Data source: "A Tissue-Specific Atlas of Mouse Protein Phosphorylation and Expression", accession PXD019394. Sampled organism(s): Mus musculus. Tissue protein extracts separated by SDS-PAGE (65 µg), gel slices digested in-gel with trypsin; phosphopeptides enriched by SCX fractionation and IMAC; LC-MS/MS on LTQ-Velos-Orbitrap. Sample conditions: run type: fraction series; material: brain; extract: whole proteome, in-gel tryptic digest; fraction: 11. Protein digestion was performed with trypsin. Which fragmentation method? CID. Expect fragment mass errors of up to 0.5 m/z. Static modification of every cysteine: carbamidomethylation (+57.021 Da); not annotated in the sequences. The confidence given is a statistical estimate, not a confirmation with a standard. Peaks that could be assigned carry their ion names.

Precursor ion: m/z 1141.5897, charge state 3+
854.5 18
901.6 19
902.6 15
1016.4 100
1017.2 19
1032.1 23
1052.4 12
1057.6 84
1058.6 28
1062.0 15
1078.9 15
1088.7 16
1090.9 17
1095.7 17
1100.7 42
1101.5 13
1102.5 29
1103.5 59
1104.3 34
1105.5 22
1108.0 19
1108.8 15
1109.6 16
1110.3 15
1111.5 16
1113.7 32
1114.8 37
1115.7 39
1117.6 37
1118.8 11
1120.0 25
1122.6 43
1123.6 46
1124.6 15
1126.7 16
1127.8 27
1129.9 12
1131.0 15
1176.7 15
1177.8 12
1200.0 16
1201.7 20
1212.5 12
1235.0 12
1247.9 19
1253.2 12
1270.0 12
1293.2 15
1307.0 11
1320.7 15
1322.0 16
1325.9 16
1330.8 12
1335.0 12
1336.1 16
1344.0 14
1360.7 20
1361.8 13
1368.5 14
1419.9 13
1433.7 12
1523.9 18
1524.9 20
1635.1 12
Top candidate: none found